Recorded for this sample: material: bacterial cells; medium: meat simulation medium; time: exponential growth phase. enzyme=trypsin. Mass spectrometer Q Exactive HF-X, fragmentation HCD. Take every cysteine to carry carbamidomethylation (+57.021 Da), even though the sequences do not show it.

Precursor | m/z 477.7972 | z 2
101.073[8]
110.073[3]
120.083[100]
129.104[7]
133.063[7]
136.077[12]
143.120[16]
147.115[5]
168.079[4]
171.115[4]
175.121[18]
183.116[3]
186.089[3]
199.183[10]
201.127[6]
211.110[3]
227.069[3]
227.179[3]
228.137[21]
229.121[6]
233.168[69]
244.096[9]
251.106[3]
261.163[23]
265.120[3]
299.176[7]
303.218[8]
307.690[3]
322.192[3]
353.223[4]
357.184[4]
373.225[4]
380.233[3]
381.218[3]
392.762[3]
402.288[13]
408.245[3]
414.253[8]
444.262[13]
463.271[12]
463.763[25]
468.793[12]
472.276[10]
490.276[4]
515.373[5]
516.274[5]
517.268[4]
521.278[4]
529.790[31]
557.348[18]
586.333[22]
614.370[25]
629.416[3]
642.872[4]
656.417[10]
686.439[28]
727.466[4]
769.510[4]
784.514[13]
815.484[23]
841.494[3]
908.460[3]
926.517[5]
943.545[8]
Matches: {"QGLVIAPTR": "90%"}
Mods: none
Elemental formula: C42H75N13O12
Error: +14.7 ppm
Explained intensity: 15%
Cleavage: one end was not made by the enzyme
Order not fixed by the main ion series: Q1-G2, P7-T8
Peak assignments: a(1) = 101.073, b(2)-H2O = 168.079, y(1) = 175.121, b(2) = 186.089, b(3) = 299.176, y(3) = 373.225, b(4)-H2O = 380.233, b(4)-NH3 = 381.218, y(4) = 444.262, p-H2O 2+ = 468.793, y(5) = 557.348, y(6) = 656.417, y(7) = 769.510